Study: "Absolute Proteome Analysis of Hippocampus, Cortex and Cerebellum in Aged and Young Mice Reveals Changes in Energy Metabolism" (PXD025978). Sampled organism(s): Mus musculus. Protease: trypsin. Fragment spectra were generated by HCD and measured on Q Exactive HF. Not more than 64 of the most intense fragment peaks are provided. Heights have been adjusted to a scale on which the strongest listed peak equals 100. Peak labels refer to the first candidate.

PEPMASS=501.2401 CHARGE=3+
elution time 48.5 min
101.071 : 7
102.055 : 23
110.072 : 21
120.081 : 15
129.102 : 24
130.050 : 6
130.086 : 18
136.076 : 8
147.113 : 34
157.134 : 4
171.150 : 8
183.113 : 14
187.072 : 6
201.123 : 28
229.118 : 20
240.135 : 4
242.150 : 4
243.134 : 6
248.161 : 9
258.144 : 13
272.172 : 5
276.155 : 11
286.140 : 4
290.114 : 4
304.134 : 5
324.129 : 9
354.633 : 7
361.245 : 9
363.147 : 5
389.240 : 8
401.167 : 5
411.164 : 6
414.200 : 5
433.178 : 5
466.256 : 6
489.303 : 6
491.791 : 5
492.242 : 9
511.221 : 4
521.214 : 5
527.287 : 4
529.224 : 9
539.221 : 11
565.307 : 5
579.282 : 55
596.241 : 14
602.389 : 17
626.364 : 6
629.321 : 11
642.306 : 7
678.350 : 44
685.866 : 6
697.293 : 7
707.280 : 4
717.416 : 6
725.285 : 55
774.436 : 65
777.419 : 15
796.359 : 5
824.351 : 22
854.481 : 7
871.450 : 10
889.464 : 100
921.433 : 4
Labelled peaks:
147.113 → y1 +K
276.155 → y2 +E
389.240 → y3 +L
579.282 → y5 +SC
678.350 → y6 +V
777.419 → y7 +V
187.072 → b2 +DA
324.129 → b3 +H
411.164 → b4 +S
539.221 → b5 +Q
596.241 → b6 +G
725.285 → b7 +E
363.147 → b7²⁺
824.351 → b8 +V
129.102 → y1-H2O
130.086 → y1-NH3
258.144 → y2-H2O
521.214 → b5-H2O
290.114 → b6-NH3²⁺
707.280 → b7-H2O
354.633 → b7-NH3²⁺
697.293 → a7
796.359 → a8
201.123 → int. EV-CO
229.118 → int. EV
243.134 → int. LE
286.140 → int. GEV
304.134 → int. SCL
414.200 → int. QGEV
433.178 → int. SCLE
101.071 → imm(Q)
102.055 → imm(E)
110.072 → imm(H)
Putative peptide: DAHSQGEVVSCLEK
Chance of being right: 0.99
Monoisotopic mass: 1500.6879 Da | Intensity explained: 57% | Bond coverage: 11 of 13 | Observed mass: 1500.698 Da | Order taken from the database: D1-A2, S10-C11